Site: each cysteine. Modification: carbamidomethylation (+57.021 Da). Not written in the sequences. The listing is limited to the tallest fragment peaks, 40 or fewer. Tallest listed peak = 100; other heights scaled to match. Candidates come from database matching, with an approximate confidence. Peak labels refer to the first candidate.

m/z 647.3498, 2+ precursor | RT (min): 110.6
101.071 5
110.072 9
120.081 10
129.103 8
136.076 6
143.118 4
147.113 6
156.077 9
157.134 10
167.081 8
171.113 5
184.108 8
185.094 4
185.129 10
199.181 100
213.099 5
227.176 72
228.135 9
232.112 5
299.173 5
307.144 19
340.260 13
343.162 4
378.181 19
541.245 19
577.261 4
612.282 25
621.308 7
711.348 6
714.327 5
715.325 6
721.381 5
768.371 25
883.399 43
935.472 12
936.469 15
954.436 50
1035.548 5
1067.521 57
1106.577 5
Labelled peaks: 147.11: y1 +K, 307.14: y2 +C, 378.18: y3 +A, 541.25: y4 +Y, 612.28: y5 +A, 711.35: y6 +V, 768.37: y7 +G, 883.40: y8 +D, 954.44: y9 +A, 1067.52: y10 +L, 227.18: b2 +LI, 340.26: b3 +L, 129.10: y1-H2O, 199.18: a2, 143.12: int VA-CO, 157.13: int LA-CO, 171.11: int VA, 185.13: int LA, 228.14: int GVA, 343.16: int ADGV, 136.08: immonium Y
Call: LILADGVAYACK (secure, 99%)
Formula: C58H96N14O17S
Observed mass: 1292.685 Da

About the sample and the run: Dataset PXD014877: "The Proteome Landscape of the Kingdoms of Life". The sample: organism: Gallus gallus; fraction: high-pH fraction 7. Enzymatic digestion was performed using trypsin. The mass spectrometer used was Q Exactive, with HCD as the fragmentation method.